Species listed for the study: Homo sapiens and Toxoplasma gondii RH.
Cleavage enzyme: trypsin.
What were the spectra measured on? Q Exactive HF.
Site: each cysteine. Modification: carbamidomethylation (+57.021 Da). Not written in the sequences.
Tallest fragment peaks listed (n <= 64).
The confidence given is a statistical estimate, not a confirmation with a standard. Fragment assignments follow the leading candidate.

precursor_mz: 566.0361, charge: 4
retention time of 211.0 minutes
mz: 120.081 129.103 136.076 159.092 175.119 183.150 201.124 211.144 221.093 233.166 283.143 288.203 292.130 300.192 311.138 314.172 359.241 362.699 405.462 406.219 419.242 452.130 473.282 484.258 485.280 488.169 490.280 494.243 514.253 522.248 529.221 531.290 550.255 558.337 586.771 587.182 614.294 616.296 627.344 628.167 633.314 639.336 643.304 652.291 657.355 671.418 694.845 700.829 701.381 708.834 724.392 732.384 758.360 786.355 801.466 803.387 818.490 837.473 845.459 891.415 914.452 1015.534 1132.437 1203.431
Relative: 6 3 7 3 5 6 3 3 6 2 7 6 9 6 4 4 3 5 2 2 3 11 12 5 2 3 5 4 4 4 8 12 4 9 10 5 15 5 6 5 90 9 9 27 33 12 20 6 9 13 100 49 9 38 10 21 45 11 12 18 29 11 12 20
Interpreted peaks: y_1 +R 175.119, y_2 +L 288.203, y_3 +A 359.241, y_4 +N 473.282, y_5 +C 633.314, y_6 +V 732.384, y_7 +L 845.459, b_4 529.221, b_7 +GSL 786.355, b_8 +K 914.452, b_9++ +E 522.248, b_10++ +E 586.771, b_11++ +M 652.291, b_12++ +I 708.834, a_7 758.360
Hits:
* CRPDGSLKEEMILVCNALR | 99%
Modifications: only the fixed ones; Chemical formula: C93H161N29O30S3; Monoisotopic mass: 2260.1126 Da; Protein match: Coatomer subunit beta (BN1205_085900, B9QPA4); Protein positions: 86-104; Stretches of unproven order: C1-D4, G5-L7